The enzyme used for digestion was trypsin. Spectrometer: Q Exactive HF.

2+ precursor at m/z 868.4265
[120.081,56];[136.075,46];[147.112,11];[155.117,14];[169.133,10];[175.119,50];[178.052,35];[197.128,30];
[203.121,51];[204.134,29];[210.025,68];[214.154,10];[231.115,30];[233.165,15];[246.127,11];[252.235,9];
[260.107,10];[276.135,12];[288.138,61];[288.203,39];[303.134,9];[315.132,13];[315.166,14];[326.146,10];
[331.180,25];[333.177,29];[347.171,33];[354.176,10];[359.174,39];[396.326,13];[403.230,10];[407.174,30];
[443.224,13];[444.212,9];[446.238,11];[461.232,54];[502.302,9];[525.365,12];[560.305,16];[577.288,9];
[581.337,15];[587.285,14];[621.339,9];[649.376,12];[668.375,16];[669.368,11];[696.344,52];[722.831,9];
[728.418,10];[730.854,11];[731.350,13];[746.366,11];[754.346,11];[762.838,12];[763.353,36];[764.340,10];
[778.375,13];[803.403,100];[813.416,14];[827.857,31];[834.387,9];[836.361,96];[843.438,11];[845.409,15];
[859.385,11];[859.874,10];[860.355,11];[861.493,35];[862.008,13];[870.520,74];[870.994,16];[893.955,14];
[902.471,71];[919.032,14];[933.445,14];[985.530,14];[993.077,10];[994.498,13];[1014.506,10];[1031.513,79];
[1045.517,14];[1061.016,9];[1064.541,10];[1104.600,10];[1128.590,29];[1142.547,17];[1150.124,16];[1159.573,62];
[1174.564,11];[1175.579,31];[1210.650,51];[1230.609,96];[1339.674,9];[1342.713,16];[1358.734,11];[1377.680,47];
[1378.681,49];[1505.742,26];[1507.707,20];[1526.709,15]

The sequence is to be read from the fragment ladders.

Given a precursor m/z of 868.4265 and a charge of 2+, the neutral mass equals 1734.838 Da.

y ions: C-terminus first, starting mass water plus a proton (19.018):
y1 147.112: +128.094 = K
y2 204.134: +57.022 = G
y3 333.177: +129.043 = E
y4 461.232: +128.055 = Q
y5 560.305: +99.073 = V
y7 803.403: +243.098 = tentatively D + Q, or E + N, or G + W, order unknown
y8 902.471: +99.068 = V
y9 1031.513: +129.042 = E
y10 1159.573: +128.060 = Q
y11 1230.609: +71.036 = A
y12 1377.680: +147.071 = F
y? 1505.742: +128.062 = tentatively Q, or A + G, order unknown
From the last y ion up to MH+: 230.10 = tentatively E + T, or M + V, order unknown

b ladder, starting at 1.007 for a proton, read from the N-terminus:
b2 231.115: +230.108 = tentatively E + T, or M + V, order unknown
b3 288.138: +57.023 = G
b4 359.174: +71.036 = A
b6 577.288: +218.114 = tentatively A + F, order unknown
b8 834.387: +257.099 = tentatively A + W, or C(+57.02) + P, or E + Q, order unknown
b9 933.445: +99.058 = V

Sequence with mass gaps: <230.108>GAFAQEV<243.098>VQEGK.

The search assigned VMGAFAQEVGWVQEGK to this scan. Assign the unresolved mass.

230.108 = VM (calculated 230.109)
243.098 = GW (calculated 243.101)
Whole peptide: calculated 1734.840 Da, measured 1734.838.

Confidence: almost certain, 99%
Fragment annotation:
mz,ion
120.081,imm F
147.112,y1
203.121,a2
204.134,y2
231.115,b2
260.107,internal MGA
276.135,internal GAF
288.138,b3
315.132,internal QEG
315.166,y3-H2O
331.180,a4
333.177,y3
347.171,internal FAQ
359.174,b4
407.174,internal MGAF
443.224,y4-H2O
444.212,y4-NH3
461.232,y4
560.305,y5
577.288,b6
803.403,y7
834.387,b8
902.471,y8
933.445,b9
1031.513,y9
1142.547,y10-NH3
1159.573,y10
1230.609,y11
1377.680,y12
1378.681,y12+i
1505.742,y14